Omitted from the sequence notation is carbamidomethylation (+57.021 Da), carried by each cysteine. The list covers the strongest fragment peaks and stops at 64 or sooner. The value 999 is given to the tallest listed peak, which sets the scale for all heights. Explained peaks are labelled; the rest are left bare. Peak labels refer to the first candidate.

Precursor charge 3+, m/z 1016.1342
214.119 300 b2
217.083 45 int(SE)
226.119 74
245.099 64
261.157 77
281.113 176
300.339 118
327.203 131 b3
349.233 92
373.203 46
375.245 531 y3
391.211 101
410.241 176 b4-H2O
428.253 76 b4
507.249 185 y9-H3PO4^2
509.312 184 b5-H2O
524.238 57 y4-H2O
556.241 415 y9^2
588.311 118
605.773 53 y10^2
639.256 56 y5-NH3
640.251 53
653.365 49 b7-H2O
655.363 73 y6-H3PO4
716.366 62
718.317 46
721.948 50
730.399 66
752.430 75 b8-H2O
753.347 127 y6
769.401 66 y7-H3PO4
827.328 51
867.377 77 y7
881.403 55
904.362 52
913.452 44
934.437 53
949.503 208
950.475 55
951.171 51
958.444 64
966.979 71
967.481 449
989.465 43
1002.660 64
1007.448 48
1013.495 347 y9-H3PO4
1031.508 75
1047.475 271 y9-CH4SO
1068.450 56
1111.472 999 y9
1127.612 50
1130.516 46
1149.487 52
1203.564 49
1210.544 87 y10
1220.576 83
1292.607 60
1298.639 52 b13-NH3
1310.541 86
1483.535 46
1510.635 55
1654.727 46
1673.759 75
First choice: NVLTVGSVSSEELDENYVPM(+15.99)NPNS(+79.97)PPR(+6.02) (fairly confident, 90%)
Molecular formula: C119[13C]6H199N34O50PS; Calculated monoisotopic mass: 3045.3734 Da; Error: +2.4 ppm; Intensity explained: 58%; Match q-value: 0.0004; Protein: GRB2-associated-binding protein 1 (GAB1, Q13480); Position in protein: 431-457; Taxon: Homo sapiens; Observed mass: 3045.381 Da

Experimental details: This one is from Homo sapiens. Recorded for this sample: strain: Jurkat (CD22BBz CAR clone) co-incubated with NALM6; material: cells; time: 15 min co-incubation; extract: phosphopeptides (TiO2 and Fe-NTA enrichment); fraction: high pH fraction 11. The proteins had been digested by trypsin. The instrument was Q Exactive HF-X, and the fragmentation method was HCD.